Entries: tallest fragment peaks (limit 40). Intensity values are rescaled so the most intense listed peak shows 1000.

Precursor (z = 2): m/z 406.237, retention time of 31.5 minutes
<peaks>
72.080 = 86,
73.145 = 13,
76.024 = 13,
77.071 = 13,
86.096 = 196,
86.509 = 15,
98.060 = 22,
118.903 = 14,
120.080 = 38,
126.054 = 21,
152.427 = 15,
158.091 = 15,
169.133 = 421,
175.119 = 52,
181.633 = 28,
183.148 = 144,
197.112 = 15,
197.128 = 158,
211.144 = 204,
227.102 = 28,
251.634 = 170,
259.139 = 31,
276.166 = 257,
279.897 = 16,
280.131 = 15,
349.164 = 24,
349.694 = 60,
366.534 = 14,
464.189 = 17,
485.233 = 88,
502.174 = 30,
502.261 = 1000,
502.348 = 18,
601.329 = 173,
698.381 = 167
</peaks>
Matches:
1. LPVPETR	high, 99%
PTMs: none; Calculated monoisotopic mass: 810.4600 Da; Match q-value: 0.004; Order not shown by the fragments: P4-E5
Peak labels:
72.080 → imm(V)
86.096 → imm(L/I)
158.091 → y1-NH3
169.133 → int PV-CO
175.119 → y1
183.148 → a2
197.128 → int PV
211.144 → b2
227.102 → int PE
251.634 → y4++
259.139 → y2-NH3
276.166 → y2
349.694 → y6++
485.233 → y4-NH3
502.261 → y4
601.329 → y5
698.381 → y6

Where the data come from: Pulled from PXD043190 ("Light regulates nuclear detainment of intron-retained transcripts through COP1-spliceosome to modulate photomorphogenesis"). The biological material was derived from Arabidopsis thaliana. The sample: genotype: DCS2 overexpression (YFP tag); treatment: immunoprecipitation bait DCS2 (YFP tag). Proteins were digested with trypsin. Note that the data were acquired on Orbitrap Fusion with HCD fragmentation.